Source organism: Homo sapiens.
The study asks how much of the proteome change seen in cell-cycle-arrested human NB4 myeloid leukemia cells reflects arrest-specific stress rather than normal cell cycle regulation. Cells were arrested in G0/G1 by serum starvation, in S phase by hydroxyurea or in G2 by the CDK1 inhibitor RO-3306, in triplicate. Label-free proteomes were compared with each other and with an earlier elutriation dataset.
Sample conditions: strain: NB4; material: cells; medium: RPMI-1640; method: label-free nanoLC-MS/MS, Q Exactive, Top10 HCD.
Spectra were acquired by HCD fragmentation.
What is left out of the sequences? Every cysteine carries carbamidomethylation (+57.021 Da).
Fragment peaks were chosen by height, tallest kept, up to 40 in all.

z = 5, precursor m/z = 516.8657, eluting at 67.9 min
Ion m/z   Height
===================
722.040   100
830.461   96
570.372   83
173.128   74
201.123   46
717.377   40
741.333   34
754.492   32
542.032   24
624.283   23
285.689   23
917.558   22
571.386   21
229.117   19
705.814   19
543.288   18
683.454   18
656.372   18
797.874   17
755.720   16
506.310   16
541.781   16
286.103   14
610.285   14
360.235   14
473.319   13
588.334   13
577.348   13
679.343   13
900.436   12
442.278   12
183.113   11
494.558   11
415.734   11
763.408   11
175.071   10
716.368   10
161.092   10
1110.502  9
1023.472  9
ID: IDSTPYRQWYESHYALPLGRK
Reliability: 99%
Competing matches: none in contention
Elemental formula: C119H174N32O33 | Theoretical neutral mass: 2579.2921 Da | Matched intensity: 43% | Protein: Small ribosomal subunit protein eS8 (RPS8, P62241) | Position in protein: 104-124 | Organism: Homo sapiens | Observed mass: 2579.292 Da
Peak assignments:
- 201.123: a2
- 229.117: b2
- 285.689: y5 2+
- 360.235: y3
- 473.319: y4
- 570.372: y5
- 683.454: y6
- 717.377: y12 2+
- 722.040: y17 3+
- 754.492: y7
- 755.720: y18 3+
- 917.558: y8